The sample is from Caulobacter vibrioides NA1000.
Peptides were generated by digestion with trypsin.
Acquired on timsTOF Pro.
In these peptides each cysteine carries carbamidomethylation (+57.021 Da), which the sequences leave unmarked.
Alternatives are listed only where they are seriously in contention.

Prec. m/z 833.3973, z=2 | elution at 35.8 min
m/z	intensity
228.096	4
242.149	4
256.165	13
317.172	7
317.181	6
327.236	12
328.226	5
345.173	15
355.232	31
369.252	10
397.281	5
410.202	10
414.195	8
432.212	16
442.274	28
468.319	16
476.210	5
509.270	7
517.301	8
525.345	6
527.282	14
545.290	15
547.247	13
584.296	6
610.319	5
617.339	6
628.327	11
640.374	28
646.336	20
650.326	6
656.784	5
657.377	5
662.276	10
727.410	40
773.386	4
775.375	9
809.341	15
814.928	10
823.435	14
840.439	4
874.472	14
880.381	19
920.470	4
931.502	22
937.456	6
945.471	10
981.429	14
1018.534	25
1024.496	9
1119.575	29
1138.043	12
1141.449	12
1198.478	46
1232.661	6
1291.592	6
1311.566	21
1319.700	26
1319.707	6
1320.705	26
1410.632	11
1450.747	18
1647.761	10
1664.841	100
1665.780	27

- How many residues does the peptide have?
  Its length is 16 residues.

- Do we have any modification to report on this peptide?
  Modifications to report: none.

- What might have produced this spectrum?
  IAAVIGCTAFDAGEDR
Probability correct: 99%

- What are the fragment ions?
  476.21 (y4), 547.25 (y5 +A), 662.28 (y6 +D), 809.34 (y7 +F), 880.38 (y8 +A), 981.43 (y9 +T), 1141.45 (y10 +C), 1198.48 (y11 +G), 1311.57 (y12 +I), 1410.63 (y13 +V), 256.17 (b3 +IAA), 355.23 (b4 +V), 468.32 (b5 +I), 525.35 (b6 +G), 1665.78 (parent), 242.15 (internal AAV)
Probably mixed in: TSGVSLTSGFSPTPVAR (2+), giving 432.21 (b5), 442.27 (y4), 545.29 (b6), 640.37 (y6), 646.34 (b7), 727.41 (y7), 931.50 (y9), 1018.53 (y10), 1024.50 (b11), 1119.58 (y11), 1232.66 (y12), 1319.70 (y13)